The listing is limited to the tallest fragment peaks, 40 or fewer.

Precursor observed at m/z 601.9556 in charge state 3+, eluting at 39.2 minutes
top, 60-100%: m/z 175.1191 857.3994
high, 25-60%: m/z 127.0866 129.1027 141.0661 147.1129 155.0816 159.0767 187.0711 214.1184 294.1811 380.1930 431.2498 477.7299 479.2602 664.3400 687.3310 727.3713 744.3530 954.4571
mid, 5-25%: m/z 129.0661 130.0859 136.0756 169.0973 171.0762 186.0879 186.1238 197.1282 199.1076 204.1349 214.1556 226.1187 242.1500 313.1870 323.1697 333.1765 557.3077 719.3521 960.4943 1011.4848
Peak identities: y1 at 147.1129; y2 at 204.1349; y3 at 333.1765; y9 at 857.3994; y10 at 954.4571; y10 2+ at 477.7299; b2 at 187.0711; y1-H2O at 129.1027; y1-NH3 at 130.0859; y2-H2O at 186.1238; a2 at 159.0767; internal PGA at 226.1187; internal QPGP at 380.1930
Peptide call: GEPGAVGQPGPPGPSGEEGK [strong, 90%]
Molecular formula: C76H118N22O29 | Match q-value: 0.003 | Stretches of unproven order: G1-E2, P3-G10, P12-E17

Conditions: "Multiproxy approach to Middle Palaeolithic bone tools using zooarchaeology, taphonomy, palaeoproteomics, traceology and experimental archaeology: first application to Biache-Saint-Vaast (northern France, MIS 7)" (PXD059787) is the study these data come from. Proteins were digested with trypsin. Frag. method: HCD.